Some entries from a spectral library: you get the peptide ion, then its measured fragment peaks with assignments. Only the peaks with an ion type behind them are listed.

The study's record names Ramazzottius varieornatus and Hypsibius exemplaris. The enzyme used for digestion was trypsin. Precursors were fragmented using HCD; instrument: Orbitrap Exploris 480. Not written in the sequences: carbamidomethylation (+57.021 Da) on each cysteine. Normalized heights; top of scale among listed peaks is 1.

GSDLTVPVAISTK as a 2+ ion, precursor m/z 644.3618
145.0606 : 0.03 "b2"; 147.1130 : 0.03 "y1"; 169.1340 : 0.02 "int. VP-CO"; 173.1279 : 0.02 "int. TV-CO"; 183.1127 : 0.03 "int. TV-H2O";
197.1285 : 0.04 "int. VP"; 201.1239 : 0.08 "int. TV"; 215.1387 : 0.02 "int. LT"; 229.1182 : 0.02 "int. DL"; 242.0777 : 0.19 "b3-H2O";
248.1610 : 0.03 "y2"; 260.0875 : 0.22 "b3"; 268.1654 : 0.12 "int. PVA"; 296.1972 : 0.03 "int. VPV"; 312.1566 : 0.05 "int. DLT-H2O";
330.1678 : 0.02 "int. DLT"; 335.1929 : 0.15 "y3"; 345.1775 : 0.08 "a4"; 358.2193 : 0.02 "y7++"; 367.2332 : 0.02 "int. VPVA";
373.1741 : 0.04 "b4"; 381.2518 : 0.07 "int. PVAI"; 446.2264 : 0.03 "a5"; 448.2796 : 0.07 "y4"; 456.2067 : 0.08 "b5-H2O";
468.2823 : 0.04 "int. PVAIS"; 474.2231 : 0.07 "b5"; 519.3143 : 0.09 "y5"; 555.2780 : 0.12 "b6-H2O"; 573.2937 : 0.03 "b6";
618.3790 : 0.02 "y6"; 635.3594 : 0.02 "precursor-H2O++"; 697.4245 : 0.02 "y7-H2O"; 715.4355 : 1.00 "y7"; 814.5033 : 0.25 "y8";
915.5529 : 0.38 "y9"; 1028.6379 : 0.04 "y10"; 1143.6512 : 0.02 "y11"
Estimated probability: 0.99

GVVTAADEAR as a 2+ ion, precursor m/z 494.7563
129.1022 : 0.59 "a2"; 157.0971 : 0.34 "b2"; 173.1286 : 0.15 "int. VT-CO"; 175.1195 : 0.15 "y1"; 201.1232 : 0.13 "int. VT";
246.1572 : 0.14 "y2"; 256.1646 : 0.11 "b3"; 375.1996 : 0.16 "y3"; 490.2241 : 0.13 "y4"; 544.2466 : 0.07 "y5-NH3";
561.2650 : 0.41 "y5"; 632.3020 : 0.64 "y6"; 733.3465 : 1.00 "y7"; 832.4115 : 0.36 "y8"
Estimated probability: 0.99

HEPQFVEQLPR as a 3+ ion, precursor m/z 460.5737
175.1191 : 0.14 "y1"; 246.6134 : 0.13 "b4++"; 255.1461 : 0.24 "y2-NH3"; 267.1080 : 0.45 "b2"; 272.1718 : 0.28 "y2";
373.1889 : 0.31 "int. PQF"; 385.2553 : 0.18 "y3"; 492.2197 : 0.72 "b4"; 496.2849 : 0.11 "y4-NH3"; 513.3163 : 0.51 "y4";
611.2958 : 0.08 "a5"; 624.3431 : 0.28 "y5-H2O"; 639.2869 : 0.63 "b5"; 642.3575 : 1.00 "y5"; 741.4216 : 0.30 "y6"
Estimated probability: 0.99

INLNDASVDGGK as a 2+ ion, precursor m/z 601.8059
200.1396 : 0.21 "a2"; 211.1083 : 0.20 "b2-NH3"; 228.1351 : 1.00 "b2"; 261.1553 : 0.34 "y3"; 562.2848 : 0.42 "y6";
748.3500 : 0.32 "y8"; 862.4006 : 0.52 "y9"; 975.4784 : 0.75 "y10"; 1089.5312 : 0.24 "y11"
Estimated probability: 0.99